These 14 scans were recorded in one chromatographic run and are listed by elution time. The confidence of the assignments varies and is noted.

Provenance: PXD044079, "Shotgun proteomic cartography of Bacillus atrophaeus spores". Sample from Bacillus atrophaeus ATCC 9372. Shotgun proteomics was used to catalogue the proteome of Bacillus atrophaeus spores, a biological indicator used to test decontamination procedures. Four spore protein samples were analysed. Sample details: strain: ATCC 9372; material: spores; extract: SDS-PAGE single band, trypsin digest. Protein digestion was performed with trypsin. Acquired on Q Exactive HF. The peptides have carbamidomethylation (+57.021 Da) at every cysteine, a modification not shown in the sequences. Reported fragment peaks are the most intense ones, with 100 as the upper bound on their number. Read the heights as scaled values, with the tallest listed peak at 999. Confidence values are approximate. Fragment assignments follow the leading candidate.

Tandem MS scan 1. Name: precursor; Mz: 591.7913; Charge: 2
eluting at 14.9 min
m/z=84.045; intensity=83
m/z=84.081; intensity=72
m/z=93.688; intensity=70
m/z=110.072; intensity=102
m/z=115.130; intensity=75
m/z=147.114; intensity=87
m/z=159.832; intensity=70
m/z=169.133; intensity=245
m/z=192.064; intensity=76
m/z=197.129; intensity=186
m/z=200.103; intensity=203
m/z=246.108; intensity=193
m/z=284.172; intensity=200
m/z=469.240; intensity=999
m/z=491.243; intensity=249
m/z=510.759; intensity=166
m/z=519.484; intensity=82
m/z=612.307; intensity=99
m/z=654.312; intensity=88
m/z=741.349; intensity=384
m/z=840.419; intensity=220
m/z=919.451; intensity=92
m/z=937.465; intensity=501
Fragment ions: Imm-E-H2O = 84.045, Imm-K-NH3 = 84.081, Imm-H = 110.072, y1 = 147.114, internal PV-CO = 169.133, internal PV = 197.129, internal AQ = 200.103, b3 = 246.108, y2 = 284.172, y8²⁺ = 469.240, y9-H2O²⁺ = 510.759, y5 = 612.307, internal PVEEAQ = 654.312, y6 = 741.349, y7 = 840.419, y8-H2O = 919.451, y8 = 937.465
Proposed sequence: SGTPVEEAQHK
Confidence: 99%

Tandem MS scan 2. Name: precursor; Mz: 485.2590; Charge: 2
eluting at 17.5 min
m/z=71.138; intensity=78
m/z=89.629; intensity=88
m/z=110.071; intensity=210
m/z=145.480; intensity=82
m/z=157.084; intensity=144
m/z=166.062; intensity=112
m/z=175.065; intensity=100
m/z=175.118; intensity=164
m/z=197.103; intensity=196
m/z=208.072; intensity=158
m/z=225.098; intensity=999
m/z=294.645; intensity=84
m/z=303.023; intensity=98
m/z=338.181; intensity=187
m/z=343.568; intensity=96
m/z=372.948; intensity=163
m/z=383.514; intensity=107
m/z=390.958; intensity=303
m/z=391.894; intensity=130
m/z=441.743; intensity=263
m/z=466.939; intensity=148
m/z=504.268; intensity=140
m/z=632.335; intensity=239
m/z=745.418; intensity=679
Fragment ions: Imm-H = 110.071, y1 = 175.118, a2 = 197.103, b2 = 225.098, b3 = 338.181, y7²⁺ = 441.743, y5 = 632.335, y6 = 745.418
Proposed sequence: SHLQVTER
Confidence: 99%

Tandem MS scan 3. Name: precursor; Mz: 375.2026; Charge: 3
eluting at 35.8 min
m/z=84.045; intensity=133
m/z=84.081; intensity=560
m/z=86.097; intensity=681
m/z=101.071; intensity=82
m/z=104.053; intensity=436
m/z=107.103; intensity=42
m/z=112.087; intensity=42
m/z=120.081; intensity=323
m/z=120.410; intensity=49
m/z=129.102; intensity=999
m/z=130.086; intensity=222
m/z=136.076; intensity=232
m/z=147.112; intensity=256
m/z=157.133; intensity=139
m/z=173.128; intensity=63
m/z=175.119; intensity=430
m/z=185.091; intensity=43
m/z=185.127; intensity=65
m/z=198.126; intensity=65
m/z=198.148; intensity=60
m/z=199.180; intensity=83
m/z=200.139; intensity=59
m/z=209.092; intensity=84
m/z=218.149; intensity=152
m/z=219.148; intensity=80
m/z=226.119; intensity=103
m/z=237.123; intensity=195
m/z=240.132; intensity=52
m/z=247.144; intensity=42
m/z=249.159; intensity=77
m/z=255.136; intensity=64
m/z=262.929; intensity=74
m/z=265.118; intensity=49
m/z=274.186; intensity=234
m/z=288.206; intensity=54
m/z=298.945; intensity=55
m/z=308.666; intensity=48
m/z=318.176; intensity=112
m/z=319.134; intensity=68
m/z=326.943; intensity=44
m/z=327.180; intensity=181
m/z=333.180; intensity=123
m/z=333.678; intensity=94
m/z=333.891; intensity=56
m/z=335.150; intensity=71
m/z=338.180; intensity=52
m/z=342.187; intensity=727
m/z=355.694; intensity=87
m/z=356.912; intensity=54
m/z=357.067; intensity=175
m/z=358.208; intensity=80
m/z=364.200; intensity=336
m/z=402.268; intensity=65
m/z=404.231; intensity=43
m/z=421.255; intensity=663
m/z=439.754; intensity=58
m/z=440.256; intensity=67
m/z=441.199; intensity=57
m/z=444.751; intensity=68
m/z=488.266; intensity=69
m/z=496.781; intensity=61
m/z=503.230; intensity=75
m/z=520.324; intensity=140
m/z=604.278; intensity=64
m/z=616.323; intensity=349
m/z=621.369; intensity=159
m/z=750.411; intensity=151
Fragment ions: Imm-E-H2O = 84.045, Imm-K-NH3 = 84.081, Imm-M = 104.053, Imm-R-NH3 = 112.087, Imm-F = 120.081, y1 = 175.119, y2 = 274.186, y3-NH3 = 404.231, y3 = 421.255, y7²⁺ = 439.754, y8-NH3²⁺ = 488.266, y8²⁺ = 496.781, b4 = 503.230, y4 = 520.324, b5 = 604.278, y5 = 621.369, y6 = 750.411
Proposed sequence: MNKETVFVR
Confidence: 99%

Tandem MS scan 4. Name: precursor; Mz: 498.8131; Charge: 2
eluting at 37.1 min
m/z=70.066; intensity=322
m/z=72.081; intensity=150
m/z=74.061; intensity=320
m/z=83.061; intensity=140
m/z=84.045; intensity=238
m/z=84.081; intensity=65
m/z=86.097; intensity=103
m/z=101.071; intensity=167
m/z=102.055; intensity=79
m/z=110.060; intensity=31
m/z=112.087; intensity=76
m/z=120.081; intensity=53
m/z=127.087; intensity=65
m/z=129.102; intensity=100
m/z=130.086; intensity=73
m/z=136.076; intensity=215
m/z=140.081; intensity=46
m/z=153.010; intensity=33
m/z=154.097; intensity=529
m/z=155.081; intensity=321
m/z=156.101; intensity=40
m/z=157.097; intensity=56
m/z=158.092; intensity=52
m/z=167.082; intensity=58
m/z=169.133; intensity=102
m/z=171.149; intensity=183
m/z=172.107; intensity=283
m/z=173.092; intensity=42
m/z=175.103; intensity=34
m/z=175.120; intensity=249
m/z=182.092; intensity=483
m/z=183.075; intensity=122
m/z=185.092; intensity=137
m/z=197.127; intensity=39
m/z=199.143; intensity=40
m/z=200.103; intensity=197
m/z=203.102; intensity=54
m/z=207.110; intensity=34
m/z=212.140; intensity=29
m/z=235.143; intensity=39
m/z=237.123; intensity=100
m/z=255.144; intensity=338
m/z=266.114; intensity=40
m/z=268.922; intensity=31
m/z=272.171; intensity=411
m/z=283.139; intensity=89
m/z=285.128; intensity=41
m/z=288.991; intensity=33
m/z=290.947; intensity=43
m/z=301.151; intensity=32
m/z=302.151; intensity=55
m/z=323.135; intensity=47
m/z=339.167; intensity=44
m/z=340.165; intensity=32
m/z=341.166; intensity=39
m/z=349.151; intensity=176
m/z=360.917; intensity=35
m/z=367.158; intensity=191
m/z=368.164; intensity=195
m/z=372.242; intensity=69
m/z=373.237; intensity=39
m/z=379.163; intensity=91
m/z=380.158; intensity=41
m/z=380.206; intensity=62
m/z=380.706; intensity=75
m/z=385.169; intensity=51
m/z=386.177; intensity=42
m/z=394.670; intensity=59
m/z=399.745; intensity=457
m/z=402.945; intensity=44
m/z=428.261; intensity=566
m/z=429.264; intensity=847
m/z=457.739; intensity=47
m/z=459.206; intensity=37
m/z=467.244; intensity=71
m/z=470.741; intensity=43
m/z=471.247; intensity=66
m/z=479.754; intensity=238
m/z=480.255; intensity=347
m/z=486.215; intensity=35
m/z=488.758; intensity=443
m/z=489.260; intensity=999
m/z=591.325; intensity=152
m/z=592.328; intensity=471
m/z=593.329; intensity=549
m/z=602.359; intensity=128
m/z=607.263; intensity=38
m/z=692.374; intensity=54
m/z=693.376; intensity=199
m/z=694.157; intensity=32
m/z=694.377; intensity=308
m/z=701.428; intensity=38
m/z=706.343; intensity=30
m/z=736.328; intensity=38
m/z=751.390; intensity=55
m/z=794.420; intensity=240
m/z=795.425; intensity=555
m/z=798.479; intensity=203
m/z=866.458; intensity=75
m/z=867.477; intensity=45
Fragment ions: Imm-P = 70.066, Imm-V = 72.081, Imm-E-H2O = 84.045, Imm-K-NH3 = 84.081, Imm-L/I = 86.097, Imm-E = 102.055, Imm-R-NH3 = 112.087, y1-NH3 = 158.092, a2 = 171.149, y1 = 175.120, b2 = 199.143, y7²⁺ = 399.745, y5 = 602.359, y6 = 701.428, y7 = 798.479
Proposed sequence: VVPVEIGKR
Confidence: 90%

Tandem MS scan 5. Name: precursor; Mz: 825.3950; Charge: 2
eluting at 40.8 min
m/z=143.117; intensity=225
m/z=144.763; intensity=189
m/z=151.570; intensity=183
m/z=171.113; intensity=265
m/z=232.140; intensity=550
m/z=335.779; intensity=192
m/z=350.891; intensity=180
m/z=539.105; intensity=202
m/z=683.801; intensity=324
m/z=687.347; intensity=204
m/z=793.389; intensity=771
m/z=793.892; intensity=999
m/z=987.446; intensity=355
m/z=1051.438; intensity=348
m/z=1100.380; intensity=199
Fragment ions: a2 = 143.117, b2 = 171.113, y2 = 232.140, y12²⁺ = 683.801, precursor-CH4SO²⁺ = 793.389, precursor-CH4SO²⁺ M+1 = 793.892, y9-CH4SO = 987.446, y9 = 1051.438
Proposed sequence: AVISEVEKEM(+15.99)NGDGR
Confidence: 90%

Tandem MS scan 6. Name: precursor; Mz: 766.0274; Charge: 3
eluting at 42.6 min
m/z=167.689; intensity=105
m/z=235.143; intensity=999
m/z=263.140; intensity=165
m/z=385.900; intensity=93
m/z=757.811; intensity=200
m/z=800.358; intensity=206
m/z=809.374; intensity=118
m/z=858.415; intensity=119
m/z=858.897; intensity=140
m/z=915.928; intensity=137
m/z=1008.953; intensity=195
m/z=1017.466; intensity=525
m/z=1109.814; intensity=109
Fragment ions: a2 = 235.143, b2 = 263.140, y13-NH3²⁺ = 800.358, y14²⁺ = 858.415, b17-H2O²⁺ = 1008.953, y17²⁺ = 1017.466
Proposed sequence: YVGFNVQDETQNHKDMKDK
Confidence: 60%
Other possibilities: other [40%]

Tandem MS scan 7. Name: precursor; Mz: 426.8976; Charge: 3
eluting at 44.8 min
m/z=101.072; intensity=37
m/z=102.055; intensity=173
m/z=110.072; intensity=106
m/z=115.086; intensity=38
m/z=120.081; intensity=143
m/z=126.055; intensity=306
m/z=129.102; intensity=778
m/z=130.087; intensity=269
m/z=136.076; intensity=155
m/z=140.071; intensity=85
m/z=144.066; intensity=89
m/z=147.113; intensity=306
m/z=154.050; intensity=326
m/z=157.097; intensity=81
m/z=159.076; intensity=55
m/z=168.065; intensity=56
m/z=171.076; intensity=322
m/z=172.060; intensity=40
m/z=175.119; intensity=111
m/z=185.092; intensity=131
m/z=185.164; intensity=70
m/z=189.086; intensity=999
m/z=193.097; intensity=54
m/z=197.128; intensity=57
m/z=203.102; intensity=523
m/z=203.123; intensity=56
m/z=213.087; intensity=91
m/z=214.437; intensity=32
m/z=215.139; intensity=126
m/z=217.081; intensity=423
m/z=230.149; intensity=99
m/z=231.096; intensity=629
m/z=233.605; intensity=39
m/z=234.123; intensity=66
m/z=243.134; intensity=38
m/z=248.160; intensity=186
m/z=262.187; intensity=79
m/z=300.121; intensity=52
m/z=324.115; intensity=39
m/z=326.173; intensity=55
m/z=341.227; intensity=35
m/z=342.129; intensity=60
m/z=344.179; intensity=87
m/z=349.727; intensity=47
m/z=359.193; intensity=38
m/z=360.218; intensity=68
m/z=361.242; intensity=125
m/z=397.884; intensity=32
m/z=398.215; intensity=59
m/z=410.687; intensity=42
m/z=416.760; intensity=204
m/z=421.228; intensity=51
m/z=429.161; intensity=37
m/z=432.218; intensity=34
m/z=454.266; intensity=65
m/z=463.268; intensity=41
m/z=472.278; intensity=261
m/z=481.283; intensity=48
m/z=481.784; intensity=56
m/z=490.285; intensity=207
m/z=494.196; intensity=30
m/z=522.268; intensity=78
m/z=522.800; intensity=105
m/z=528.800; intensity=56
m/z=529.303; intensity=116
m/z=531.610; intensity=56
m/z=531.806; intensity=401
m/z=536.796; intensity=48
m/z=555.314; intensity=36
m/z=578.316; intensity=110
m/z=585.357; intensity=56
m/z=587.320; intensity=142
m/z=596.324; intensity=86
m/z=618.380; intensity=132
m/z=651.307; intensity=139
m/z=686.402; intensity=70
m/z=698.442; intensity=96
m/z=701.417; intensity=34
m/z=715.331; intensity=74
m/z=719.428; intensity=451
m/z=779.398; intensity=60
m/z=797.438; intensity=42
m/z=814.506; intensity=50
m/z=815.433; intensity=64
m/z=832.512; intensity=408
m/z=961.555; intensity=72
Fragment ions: Imm-E = 102.055, y1-H2O = 129.102, y1-NH3 = 130.087, y1 = 147.113, a2 = 189.086, internal LT-H2O = 197.128, internal ET-CO = 203.102, internal ET-H2O = 213.087, internal LT = 215.139, b2 = 217.081, y2-H2O = 230.149, internal ET = 231.096, internal EL = 243.134, y2 = 248.160, b3-H2O = 300.121, internal TEL-H2O = 326.173, internal TEL = 344.179, internal TKE = 359.193, y6²⁺ = 360.218, y3 = 361.242, y10³⁺ = 397.884, y7²⁺ = 416.760, b4-H2O = 429.161, y4-H2O = 472.278, y8²⁺ = 481.283, y8²⁺ M+1 = 481.784, y4 = 490.285, y9-H2O²⁺ = 522.800, y9²⁺ = 531.806, y10-H2O²⁺ = 587.320, y10²⁺ = 596.324, y5 = 618.380, y6-H2O = 701.417, y6 = 719.428, y7-H2O = 814.506, y7 = 832.512, y8 = 961.555
Proposed sequence: SETELTKELTK
Confidence: 99%

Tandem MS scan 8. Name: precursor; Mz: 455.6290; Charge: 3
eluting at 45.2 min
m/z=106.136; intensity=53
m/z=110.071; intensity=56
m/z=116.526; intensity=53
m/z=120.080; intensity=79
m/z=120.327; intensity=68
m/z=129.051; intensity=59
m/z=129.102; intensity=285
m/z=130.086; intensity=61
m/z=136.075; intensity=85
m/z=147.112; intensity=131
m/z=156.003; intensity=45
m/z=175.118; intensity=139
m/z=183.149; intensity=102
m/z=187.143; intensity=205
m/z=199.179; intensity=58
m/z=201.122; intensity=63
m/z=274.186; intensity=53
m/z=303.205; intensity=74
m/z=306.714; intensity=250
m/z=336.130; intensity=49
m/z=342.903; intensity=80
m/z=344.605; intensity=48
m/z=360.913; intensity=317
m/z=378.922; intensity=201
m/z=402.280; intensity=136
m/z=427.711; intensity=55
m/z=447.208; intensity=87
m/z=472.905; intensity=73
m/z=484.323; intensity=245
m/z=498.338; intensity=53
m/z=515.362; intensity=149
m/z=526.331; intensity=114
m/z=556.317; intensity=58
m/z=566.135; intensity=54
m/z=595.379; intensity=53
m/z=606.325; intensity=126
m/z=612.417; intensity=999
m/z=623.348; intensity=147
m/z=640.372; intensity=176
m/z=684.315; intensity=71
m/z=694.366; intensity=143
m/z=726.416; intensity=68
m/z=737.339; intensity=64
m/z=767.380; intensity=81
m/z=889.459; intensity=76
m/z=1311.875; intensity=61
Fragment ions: y1-H2O = 129.102, y1-NH3 = 130.086, y1 = 147.112, y5²⁺ = 306.714, y3 = 402.280, y4-NH3 = 498.338, y4 = 515.362, b5 = 526.331, y5 = 612.417, b6-NH3 = 623.348, b6 = 640.372
Proposed sequence: KIVNANLPIVRK
Confidence: 99%

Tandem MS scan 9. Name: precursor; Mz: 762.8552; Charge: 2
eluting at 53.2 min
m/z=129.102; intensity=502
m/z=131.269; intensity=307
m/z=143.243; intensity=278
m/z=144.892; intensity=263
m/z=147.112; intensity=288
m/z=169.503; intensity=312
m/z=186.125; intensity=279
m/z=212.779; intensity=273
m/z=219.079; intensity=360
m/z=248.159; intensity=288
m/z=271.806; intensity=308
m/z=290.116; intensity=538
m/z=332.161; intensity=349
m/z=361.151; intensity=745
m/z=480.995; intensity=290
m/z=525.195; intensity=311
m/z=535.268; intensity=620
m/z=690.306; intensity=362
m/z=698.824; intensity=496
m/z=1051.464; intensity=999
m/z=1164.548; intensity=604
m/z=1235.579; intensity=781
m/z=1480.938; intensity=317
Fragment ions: y1-H2O = 129.102, y1 = 147.112, internal AM(+15.99) = 219.079, y2 = 248.159, b3 = 290.116, internal M(+15.99)AL = 332.161, b4 = 361.151, y5 = 535.268, y9 = 1051.464, y10 = 1164.548, y11 = 1235.579
Proposed sequence: AAM(+15.99)ALNCEIATDTK
Confidence: 90%

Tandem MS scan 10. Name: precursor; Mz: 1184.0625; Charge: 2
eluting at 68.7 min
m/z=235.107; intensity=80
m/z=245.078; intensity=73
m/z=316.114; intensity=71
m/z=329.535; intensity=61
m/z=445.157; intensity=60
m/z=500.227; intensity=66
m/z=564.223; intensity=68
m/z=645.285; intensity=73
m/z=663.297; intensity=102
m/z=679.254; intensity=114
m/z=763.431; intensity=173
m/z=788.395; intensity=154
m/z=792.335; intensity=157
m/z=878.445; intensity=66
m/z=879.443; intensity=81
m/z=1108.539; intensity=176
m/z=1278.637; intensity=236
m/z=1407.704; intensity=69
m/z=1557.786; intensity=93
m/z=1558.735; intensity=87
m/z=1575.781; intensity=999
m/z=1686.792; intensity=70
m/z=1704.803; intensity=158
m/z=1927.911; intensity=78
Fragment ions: b2 = 235.107, internal DE = 245.078, internal DEA = 316.114, internal DEAE = 445.157, b6-H2O = 645.285, b6 = 663.297, y7 = 763.431, y15²⁺ = 788.395, b7 = 792.335, y8 = 878.445, y17-H2O²⁺ = 879.443, y10 = 1108.539, y12 = 1278.637, y13 = 1407.704, y15-H2O = 1557.786, y15-NH3 = 1558.735, y15 = 1575.781, y16-H2O = 1686.792, y16 = 1704.803
Proposed sequence: YALDEAEPAEGITEDSSNTVKK
Confidence: 90%

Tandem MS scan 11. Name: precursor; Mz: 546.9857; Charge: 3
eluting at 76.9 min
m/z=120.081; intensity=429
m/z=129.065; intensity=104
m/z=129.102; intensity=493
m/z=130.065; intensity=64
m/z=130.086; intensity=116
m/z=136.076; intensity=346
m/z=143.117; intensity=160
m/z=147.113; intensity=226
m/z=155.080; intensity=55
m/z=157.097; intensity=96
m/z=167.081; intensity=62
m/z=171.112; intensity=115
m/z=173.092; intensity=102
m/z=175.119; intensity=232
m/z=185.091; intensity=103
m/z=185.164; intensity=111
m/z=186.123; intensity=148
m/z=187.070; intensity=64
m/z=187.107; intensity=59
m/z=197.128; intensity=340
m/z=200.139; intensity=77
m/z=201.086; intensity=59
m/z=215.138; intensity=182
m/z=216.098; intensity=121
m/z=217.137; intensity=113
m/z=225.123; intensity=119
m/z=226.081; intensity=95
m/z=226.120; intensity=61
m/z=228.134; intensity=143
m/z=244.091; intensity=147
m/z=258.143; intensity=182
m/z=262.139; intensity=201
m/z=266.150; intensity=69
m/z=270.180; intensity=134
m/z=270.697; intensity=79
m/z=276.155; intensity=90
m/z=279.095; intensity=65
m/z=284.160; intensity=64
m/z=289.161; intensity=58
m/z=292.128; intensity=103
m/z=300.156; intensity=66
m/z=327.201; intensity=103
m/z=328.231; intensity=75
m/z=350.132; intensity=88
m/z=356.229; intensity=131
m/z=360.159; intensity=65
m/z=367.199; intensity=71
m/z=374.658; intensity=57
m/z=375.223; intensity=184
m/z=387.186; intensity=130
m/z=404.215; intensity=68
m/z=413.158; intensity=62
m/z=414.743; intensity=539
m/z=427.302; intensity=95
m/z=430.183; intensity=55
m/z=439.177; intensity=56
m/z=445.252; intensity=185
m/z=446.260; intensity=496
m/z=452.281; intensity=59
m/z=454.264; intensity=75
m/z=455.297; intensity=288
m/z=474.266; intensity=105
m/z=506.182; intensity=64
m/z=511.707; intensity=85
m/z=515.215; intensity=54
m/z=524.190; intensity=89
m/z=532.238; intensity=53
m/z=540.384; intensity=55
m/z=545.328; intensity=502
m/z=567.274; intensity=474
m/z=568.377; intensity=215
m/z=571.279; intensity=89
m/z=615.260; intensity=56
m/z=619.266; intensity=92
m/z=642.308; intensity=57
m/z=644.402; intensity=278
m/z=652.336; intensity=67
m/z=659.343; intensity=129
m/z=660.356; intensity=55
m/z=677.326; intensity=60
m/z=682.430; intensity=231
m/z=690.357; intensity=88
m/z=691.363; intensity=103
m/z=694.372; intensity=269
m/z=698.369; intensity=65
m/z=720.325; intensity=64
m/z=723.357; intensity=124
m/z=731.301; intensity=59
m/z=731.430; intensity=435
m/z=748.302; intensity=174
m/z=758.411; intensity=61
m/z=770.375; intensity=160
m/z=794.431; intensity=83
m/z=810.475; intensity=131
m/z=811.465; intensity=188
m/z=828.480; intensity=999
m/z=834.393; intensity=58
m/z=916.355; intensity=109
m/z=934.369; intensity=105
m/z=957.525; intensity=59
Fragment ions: y1-H2O = 129.102, y1-NH3 = 130.086, y1 = 147.113, b2 = 186.123, b3-NH3 = 226.120, y2 = 262.139, internal PSV-H2O = 266.150, internal GIV = 270.180, internal PSV = 284.160, internal ALD = 300.156, internal VLN = 327.201, a4 = 328.231, b4 = 356.229, y3 = 375.223, y8²⁺ = 414.743, a5 = 427.302, y4 = 446.260, internal PSVVA = 454.264, b5 = 455.297, a6 = 540.384, y5 = 545.328, b6 = 568.377, y6 = 644.402, b7 = 682.430, y7 = 731.430, y8-H2O = 810.475, b8 = 811.465, y8 = 828.480, y9 = 957.525
Proposed sequence: GKGIVLNEPSVVALDK
Confidence: 99%
Probable co-eluting peptide: RADLDAQLVADNIAR [z=3] - y1 = 175.119, b5 = 571.279, y6 = 659.343, y7 = 758.411, b7 = 770.375

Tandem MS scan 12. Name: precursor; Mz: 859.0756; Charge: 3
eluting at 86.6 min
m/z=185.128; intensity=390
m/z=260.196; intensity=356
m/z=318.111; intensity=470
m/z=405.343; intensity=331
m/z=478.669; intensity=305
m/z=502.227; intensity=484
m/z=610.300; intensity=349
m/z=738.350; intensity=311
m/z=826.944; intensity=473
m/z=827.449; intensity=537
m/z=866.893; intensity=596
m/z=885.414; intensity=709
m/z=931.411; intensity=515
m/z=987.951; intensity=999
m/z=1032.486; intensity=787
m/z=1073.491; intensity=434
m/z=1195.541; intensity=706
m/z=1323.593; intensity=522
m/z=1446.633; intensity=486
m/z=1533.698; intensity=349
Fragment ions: b2 = 185.128, y2 = 260.196, internal MDA = 318.111, b5 = 502.227, y15²⁺ = 866.893, y16²⁺ = 931.411, y17²⁺ = 987.951, y12 = 1446.633, y13 = 1533.698
Proposed sequence: AIMDAVLEAQSPDEKAEQCNDLK
Confidence: 90%
Probable co-eluting peptide: TM(+15.99)M(+15.99)QYFFQSSNFR [z=2] - y6 = 738.350, y7 = 885.414, y8 = 1032.486, y9 = 1195.541

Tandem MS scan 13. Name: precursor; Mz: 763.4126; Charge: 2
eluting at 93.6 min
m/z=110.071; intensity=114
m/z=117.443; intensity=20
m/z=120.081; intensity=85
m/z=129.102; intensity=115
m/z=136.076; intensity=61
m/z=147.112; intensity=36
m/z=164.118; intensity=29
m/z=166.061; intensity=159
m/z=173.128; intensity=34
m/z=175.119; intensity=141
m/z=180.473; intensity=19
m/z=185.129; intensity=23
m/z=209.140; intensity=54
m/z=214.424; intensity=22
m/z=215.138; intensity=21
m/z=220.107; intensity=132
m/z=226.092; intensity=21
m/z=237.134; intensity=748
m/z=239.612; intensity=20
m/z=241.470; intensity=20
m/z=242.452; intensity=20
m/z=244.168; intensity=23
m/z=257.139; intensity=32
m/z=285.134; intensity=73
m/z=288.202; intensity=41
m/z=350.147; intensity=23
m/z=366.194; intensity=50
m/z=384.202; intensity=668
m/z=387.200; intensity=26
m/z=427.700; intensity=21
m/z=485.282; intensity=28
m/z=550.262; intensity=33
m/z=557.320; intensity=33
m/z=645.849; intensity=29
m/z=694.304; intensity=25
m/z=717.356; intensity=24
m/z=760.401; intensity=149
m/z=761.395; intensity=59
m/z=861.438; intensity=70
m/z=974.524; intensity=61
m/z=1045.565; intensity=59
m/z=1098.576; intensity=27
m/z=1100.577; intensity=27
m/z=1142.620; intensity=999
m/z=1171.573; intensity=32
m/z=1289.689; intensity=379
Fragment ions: Imm-H = 110.071, Imm-F = 120.081, Imm-Y = 136.076, y1 = 175.119, internal AL = 185.129, a2 = 209.140, internal LT = 215.138, b2 = 237.134, internal HF-CO = 257.139, internal HF = 285.134, b3-H2O = 366.194, b3 = 384.202, y3 = 387.200, y4 = 550.262, y6 = 760.401, y7 = 861.438, y8 = 974.524, y9 = 1045.565, y10 = 1142.620, y11 = 1289.689
Proposed sequence: VHFPALTPLYPDR
Confidence: 99%

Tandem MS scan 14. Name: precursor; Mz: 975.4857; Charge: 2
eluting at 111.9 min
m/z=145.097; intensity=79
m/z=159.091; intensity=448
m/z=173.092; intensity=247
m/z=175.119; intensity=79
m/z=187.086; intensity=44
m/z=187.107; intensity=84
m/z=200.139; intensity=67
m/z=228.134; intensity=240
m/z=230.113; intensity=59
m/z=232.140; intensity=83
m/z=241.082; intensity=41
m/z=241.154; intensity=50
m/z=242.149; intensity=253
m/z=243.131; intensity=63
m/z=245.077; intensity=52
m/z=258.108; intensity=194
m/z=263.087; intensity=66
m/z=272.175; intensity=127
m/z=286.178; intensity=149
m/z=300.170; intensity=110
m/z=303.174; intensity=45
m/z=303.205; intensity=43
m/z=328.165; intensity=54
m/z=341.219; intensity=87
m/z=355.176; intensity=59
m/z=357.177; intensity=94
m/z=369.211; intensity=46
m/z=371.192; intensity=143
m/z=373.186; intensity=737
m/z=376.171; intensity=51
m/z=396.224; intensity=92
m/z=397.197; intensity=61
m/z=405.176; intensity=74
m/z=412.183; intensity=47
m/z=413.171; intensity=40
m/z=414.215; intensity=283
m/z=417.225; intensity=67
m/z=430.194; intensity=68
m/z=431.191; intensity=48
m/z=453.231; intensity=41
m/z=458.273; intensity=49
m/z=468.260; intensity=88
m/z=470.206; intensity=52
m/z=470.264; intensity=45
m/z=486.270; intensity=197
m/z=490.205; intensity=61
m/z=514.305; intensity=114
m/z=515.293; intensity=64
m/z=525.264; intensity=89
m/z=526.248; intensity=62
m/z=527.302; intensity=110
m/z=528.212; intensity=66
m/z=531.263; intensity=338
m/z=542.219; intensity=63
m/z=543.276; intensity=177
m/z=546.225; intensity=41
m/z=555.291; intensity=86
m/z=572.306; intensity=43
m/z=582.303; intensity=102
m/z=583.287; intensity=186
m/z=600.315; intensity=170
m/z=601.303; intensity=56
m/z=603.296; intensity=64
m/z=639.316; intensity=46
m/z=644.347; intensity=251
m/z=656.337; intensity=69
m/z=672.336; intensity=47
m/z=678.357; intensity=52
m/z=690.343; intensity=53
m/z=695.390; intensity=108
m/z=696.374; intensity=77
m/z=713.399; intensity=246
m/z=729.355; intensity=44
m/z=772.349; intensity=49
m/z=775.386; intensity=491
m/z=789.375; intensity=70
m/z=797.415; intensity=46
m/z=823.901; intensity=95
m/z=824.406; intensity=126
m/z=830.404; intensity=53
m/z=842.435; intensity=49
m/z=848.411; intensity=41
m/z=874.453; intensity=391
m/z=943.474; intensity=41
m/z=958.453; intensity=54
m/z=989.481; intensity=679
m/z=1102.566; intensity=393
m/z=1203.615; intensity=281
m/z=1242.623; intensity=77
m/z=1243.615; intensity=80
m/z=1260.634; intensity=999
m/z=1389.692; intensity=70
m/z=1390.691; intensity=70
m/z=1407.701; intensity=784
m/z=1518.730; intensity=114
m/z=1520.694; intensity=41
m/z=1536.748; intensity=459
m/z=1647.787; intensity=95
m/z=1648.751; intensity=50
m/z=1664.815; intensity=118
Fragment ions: a2 = 145.097, b2 = 173.092, y1 = 175.119, internal IN-CO = 200.139, internal IN = 228.134, internal QE-CO = 230.113, y2 = 232.140, internal IQ = 242.149, internal QE = 258.108, b3 = 286.178, y3 = 303.174, internal IQE = 371.192, b4-H2O = 396.224, internal QEF = 405.176, b5-H2O = 525.264, b5-NH3 = 526.248, y5 = 531.263, b5 = 543.276, y6 = 644.347, b6-H2O = 672.336, b6 = 690.343, b7-H2O = 729.355, y7 = 775.386, y15-H2O²⁺ = 823.901, y15-H2O²⁺ M+1 = 824.406, b8-H2O = 830.404, b8 = 848.411, y8 = 874.453, y9 = 989.481, y10 = 1102.566, y11 = 1203.615, y12-H2O = 1242.623, y12-NH3 = 1243.615, y12 = 1260.634, y13-H2O = 1389.692, y13-H2O M+1 = 1390.691, y13 = 1407.701, y14-H2O = 1518.730, y14 = 1536.748, b15 = 1647.787, y15 = 1664.815
Proposed sequence: TAIQEFGTLDVMINNAGR
Confidence: 90%